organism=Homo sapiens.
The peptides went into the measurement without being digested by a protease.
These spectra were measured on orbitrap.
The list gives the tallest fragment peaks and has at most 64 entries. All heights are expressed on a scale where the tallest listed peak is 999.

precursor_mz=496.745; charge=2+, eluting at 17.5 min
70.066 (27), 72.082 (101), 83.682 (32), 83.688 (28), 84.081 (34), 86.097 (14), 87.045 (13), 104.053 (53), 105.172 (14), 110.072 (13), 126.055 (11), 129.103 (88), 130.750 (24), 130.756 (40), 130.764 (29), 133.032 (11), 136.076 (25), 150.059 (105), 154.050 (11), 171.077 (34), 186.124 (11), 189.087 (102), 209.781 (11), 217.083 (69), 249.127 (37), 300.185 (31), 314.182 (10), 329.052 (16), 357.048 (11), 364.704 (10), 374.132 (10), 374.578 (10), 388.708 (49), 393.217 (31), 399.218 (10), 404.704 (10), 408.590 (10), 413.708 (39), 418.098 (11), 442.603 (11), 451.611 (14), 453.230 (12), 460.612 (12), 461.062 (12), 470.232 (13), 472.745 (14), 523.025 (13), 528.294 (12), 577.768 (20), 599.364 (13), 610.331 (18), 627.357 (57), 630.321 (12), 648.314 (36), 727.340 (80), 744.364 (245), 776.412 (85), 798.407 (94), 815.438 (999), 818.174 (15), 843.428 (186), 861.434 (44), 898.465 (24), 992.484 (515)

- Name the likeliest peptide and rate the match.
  {"SEKRENVM": "99%"}

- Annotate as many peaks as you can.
  a_7 = 815.44; prec = 992.48; b_6 = 744.36; b_7 = 843.43; y_1 = 150.06; a_2 = 189.09; immonium V = 72.08; y_6 = 776.41; b_6-NH3 = 727.34; b_2 = 217.08; immonium M = 104.05; y_6++ = 388.71; b_7-NH3++ = 413.71; y_2 = 249.13; y_5 = 648.31; immonium K-NH3 = 84.08; y_7++ = 453.23; internal KREN = 528.29; b_5 = 630.32

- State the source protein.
  Monoacylglycerol lipase ABHD2 (ABHD2, P08910), residues 360 to 367.

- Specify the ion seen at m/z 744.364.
  The peak at m/z 744.364 belongs to b_6, i.e. the first 6 residues (SEKREN), charge 1+.

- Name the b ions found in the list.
  b2, b5, b6 and b7.

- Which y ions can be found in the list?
  y1, y2, y5, y6 and y7.